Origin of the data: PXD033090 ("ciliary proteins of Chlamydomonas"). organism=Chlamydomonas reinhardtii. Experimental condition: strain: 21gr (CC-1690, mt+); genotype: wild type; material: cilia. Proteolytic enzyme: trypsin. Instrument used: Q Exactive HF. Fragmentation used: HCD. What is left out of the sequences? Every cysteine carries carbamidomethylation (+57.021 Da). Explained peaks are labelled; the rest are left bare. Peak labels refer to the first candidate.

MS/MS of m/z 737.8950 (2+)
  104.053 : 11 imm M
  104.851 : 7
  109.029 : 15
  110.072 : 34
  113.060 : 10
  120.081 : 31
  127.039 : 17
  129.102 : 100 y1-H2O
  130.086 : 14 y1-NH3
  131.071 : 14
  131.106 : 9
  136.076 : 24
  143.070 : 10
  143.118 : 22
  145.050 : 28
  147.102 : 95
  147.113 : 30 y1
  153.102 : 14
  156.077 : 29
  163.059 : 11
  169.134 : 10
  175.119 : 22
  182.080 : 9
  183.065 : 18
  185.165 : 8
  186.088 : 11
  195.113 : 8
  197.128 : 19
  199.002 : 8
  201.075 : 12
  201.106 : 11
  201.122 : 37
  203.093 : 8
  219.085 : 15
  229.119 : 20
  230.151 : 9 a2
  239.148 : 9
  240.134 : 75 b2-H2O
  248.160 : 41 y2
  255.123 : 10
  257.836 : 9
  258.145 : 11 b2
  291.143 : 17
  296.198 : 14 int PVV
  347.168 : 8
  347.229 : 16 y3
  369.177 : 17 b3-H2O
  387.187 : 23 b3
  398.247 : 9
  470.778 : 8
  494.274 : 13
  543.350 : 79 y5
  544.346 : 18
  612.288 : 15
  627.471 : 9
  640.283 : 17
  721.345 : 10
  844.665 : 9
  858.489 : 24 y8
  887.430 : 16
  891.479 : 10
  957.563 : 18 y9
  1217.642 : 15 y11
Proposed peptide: EKEMVDSIPVVTK (secure, 99%)
Modified residues: none; Chemical formula: C64H111N15O22S; Theoretical neutral mass: 1473.7749 Da; Error: +0.4 ppm; Share of listed intensity explained: 39%; Bonds covered: 8 of 12; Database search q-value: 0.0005; Source protein: Importin subunit alpha (CHLRE_02g094350v5, A0A2K3E1G3); Species: Chlamydomonas reinhardtii; Order not shown by the fragments: E1-K2, D6-I8, P9-V10